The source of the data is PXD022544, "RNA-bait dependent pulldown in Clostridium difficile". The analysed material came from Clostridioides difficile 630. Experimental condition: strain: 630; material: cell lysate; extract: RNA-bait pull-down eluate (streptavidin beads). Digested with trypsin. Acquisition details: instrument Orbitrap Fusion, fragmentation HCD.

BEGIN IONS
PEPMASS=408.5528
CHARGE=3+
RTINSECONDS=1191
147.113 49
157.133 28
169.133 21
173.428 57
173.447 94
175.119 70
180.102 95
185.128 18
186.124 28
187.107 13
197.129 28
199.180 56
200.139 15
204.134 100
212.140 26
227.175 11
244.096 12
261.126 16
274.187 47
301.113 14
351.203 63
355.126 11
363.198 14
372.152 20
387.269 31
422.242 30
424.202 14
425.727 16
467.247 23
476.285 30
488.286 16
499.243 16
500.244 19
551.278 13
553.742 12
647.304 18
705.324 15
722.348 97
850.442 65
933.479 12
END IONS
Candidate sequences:
1) ILM[Oxidation]KGNEAFGK (high)
Modified residues: oxidation on M3
Molecular formula: C54H90N14O16S
Calculated monoisotopic mass: 1222.6380 Da
Precursor mass error: -1.2 ppm
Share of listed intensity explained: 49%
Bond coverage: 8 of 10
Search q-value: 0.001
Source protein: Ferredoxin/flavodoxin oxidoreductase,alpha subunit (CD630_01160, Q18CK8)
Position in protein: 4-14
Measured neutral mass: 1222.637 Da
Ion assignments: 204.134 (y2), 722.348 (y7), 850.442 (y8), 351.203 (y3), 199.180 (a2), 147.113 (y1), 422.242 (y4), 186.124 (y2-H2O), 467.247 (y9-CH4SO^2), 372.152 (int(GNEA)), 425.727 (y8^2), 261.126 (int(LM[Oxidation])), 499.243 (y9^2), 705.324 (y7-NH3), 301.113 (int(GNE)), 551.278 (y5), 187.107 (y2-NH3), 933.479 (y9-CH4SO), 227.175 (b2)